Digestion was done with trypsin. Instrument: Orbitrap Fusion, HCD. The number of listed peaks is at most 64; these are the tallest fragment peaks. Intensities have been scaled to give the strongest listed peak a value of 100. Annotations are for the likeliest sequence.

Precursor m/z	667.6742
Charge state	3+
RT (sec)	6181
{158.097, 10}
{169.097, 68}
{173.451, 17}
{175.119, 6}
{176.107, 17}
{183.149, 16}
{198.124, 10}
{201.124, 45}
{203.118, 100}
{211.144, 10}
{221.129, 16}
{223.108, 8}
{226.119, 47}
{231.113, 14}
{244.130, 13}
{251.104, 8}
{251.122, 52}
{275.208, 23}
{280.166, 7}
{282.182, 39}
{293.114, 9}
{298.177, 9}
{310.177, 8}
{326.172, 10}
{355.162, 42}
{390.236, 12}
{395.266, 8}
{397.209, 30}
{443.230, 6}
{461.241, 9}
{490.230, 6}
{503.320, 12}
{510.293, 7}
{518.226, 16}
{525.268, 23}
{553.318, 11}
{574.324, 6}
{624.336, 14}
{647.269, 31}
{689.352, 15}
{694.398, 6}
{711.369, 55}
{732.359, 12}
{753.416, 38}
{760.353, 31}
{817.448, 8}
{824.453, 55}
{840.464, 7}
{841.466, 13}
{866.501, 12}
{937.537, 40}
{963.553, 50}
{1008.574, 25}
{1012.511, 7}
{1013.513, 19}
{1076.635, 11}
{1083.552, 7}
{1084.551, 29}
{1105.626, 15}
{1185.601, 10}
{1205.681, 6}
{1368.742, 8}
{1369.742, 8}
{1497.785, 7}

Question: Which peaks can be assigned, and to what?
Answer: y2 275.21 | y3 390.24 | y4 503.32 | y6 753.42 | y7 866.50 | y8 963.55 | y9 1076.64 | y10 1205.68 | y11 1368.74 | y12 1497.79 | a2 251.12 | y11 13C 1369.74

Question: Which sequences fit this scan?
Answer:
1. FMPQEYELPLSYIDKK	0.99